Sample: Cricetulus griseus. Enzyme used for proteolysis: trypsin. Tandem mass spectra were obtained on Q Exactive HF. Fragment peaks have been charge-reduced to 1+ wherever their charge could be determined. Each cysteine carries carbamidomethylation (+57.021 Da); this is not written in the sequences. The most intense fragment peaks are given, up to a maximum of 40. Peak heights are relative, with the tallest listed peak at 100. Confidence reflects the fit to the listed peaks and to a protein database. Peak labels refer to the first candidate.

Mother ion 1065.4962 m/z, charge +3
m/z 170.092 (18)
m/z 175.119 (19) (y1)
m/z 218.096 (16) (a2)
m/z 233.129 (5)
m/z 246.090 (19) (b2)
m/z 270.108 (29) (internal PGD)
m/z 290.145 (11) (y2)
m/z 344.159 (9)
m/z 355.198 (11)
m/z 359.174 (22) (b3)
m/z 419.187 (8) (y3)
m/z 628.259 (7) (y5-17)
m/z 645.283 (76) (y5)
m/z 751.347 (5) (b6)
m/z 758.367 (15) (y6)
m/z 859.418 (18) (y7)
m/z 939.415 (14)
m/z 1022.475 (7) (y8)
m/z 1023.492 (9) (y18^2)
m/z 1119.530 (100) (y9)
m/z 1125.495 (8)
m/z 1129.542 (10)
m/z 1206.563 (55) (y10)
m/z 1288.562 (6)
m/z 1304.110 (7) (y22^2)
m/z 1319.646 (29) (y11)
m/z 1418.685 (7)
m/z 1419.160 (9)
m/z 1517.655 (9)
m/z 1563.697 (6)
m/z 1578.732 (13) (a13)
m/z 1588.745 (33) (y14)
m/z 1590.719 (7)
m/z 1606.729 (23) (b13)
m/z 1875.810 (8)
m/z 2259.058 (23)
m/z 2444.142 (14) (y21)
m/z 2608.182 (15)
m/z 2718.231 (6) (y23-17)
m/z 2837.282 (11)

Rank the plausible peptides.
NMITQYWPDREATPGDISPYTIPEEDR (99%)

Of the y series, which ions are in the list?
y1, y2, y3, y5, y6, y7, y8, y9, y10, y11, y14, y18, y21 and y22.